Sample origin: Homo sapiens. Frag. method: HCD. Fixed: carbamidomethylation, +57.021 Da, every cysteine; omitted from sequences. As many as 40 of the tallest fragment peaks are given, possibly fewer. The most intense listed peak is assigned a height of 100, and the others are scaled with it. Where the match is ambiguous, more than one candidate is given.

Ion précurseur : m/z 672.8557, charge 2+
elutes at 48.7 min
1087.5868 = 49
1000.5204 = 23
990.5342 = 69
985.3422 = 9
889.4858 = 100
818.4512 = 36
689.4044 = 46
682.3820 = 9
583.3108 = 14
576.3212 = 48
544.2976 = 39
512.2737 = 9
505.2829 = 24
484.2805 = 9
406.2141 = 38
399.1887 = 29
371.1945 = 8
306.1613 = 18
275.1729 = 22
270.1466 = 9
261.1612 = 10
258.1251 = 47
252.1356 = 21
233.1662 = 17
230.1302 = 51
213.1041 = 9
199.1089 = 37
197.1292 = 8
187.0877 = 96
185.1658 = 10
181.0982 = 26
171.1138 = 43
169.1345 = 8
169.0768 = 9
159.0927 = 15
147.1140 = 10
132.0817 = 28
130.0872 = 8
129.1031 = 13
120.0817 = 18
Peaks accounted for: y1-H2O = 129.1031, y1-NH3 = 130.0872, y1 = 147.1140, imm. W = 159.0927, internal AV = 171.1138, internal PT-H2O = 181.0982, internal PT = 199.1089, a2 = 230.1302, internal PTA-H2O = 252.1356, b2 = 258.1251, internal PTA = 270.1466, y3 = 275.1729, internal PTAE = 399.1887, y4 = 406.2141, y5 = 505.2829, internal PTAEI = 512.2737, y11^2 = 544.2976, y6 = 576.3212, internal PTAEIA = 583.3108, y7 = 689.4044, y8 = 818.4512, y9 = 889.4858, y10 = 990.5342, y11 = 1087.5868
Call: AWPTAEIAVMGAK
Probability: 99%
Theoretical neutral mass: 1343.6908 Da
Matched intensity: 74%
Cleavages seen: 10 of 12
Taxon: Homo sapiens
Observed mass: 1343.697 Da
Order taken from the database: A1-W2, G11-A12